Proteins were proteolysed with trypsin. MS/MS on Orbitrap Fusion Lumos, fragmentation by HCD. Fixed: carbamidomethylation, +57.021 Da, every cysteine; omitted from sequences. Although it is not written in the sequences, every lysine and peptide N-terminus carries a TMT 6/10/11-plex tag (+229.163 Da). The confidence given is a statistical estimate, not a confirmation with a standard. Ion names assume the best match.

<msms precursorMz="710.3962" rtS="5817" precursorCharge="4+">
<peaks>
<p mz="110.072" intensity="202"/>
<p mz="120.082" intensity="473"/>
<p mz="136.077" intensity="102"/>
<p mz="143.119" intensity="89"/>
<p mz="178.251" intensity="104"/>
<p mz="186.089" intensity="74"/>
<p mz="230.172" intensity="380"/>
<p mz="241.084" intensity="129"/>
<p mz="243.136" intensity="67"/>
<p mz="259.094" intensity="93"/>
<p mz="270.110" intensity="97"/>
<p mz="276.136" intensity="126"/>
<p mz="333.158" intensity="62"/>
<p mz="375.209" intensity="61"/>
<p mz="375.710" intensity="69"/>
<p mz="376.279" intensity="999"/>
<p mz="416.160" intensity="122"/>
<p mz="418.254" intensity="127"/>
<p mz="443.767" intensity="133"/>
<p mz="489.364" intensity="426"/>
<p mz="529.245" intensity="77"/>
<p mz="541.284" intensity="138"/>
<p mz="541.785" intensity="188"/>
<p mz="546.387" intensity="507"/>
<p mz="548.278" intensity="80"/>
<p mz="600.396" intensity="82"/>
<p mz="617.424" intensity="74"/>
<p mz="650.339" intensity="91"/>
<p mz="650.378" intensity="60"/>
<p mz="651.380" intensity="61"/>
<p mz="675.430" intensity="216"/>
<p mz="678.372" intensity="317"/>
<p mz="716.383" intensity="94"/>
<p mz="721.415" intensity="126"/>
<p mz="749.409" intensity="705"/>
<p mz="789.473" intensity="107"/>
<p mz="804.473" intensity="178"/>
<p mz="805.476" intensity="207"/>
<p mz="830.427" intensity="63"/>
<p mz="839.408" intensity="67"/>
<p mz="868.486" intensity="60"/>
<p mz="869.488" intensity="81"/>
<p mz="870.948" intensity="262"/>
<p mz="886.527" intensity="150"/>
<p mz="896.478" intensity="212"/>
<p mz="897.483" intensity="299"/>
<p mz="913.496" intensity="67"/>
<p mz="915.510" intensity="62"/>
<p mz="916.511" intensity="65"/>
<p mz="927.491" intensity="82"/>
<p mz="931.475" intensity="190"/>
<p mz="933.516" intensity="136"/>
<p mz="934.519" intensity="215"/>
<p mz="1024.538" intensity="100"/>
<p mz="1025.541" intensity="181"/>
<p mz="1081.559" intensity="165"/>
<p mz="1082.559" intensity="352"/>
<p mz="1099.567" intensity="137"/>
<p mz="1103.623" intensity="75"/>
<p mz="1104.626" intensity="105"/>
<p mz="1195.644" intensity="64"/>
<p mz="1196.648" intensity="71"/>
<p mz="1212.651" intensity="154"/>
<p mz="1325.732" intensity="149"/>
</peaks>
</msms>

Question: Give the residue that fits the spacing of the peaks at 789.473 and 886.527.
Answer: The spacing of 97.054 matches proline (P), whose residue mass is 97.053.

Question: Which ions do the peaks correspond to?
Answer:
110.072: Imm-H
136.077: Imm-Y
230.172: intact tag
270.110: int PGD
376.279: y1
416.160: int HYD
443.767: y6 2+
489.364: y2
529.245: int IHYD
600.396: y3-NH3
617.424: y3
716.383: b5
789.473: y5
830.427: b6
870.948: b14 2+
886.527: y6
927.491: b15 2+
931.475: b7
1081.559: b9-H2O
1099.567: b9
1212.651: b10
1325.732: b11

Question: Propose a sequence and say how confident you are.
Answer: VNTGDNTPAIIHYDIVPGDQLK
Certainty: 99%
Another precursor seems to contribute: TSPYAFQGLEEEGLK/3 at m/z 709.72, with b2 418.254, y3 546.387, y4 675.430, b4 678.372, b5 749.409, y5 804.473, b6 896.478, y6 933.516, b7 1024.538, y8 1103.623